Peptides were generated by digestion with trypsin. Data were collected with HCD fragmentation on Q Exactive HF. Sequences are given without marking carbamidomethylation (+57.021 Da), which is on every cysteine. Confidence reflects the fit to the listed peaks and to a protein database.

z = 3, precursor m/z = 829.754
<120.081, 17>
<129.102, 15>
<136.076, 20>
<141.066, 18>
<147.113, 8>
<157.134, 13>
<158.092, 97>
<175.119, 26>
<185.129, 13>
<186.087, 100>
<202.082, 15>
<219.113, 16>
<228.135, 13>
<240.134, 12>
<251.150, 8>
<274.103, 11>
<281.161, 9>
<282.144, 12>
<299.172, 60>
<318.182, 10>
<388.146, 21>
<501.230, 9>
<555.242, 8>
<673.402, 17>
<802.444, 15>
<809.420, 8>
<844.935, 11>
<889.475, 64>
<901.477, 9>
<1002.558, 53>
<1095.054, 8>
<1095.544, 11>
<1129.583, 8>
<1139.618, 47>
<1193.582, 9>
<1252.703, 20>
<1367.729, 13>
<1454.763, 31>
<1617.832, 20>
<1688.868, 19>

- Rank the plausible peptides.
  NAINSGEIAYSDLHLSESAQLVR
Estimated confidence: 99%
Also possible: -

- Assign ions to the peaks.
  {"y1": 175.119, "y6": 673.402, "y7": 802.444, "y8": 889.475, "y9": 1002.558, "y10": 1139.618, "y11": 1252.703, "y12": 1367.729, "y13": 1454.763, "y14": 1617.832, "y14^2+": 809.420, "y15": 1688.868, "y15^2+": 844.935, "y16^2+": 901.477, "y20^2+": 1095.054, "b2": 186.087, "b3": 299.172, "b3-18": 281.161, "b3-17": 282.144, "a2": 158.092, "int(AI-28)": 157.134, "int(AI)": 185.129, "int(NS)": 202.082, "int(IN)": 228.135, "int(LH)": 251.150, "int(SGE)": 274.103, "int(NSGE)": 388.146, "Y immonium": 136.076}

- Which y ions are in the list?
  y1, y6, y7, y8, y9, y10, y11, y12, y13, y14, y15, y16 and y20.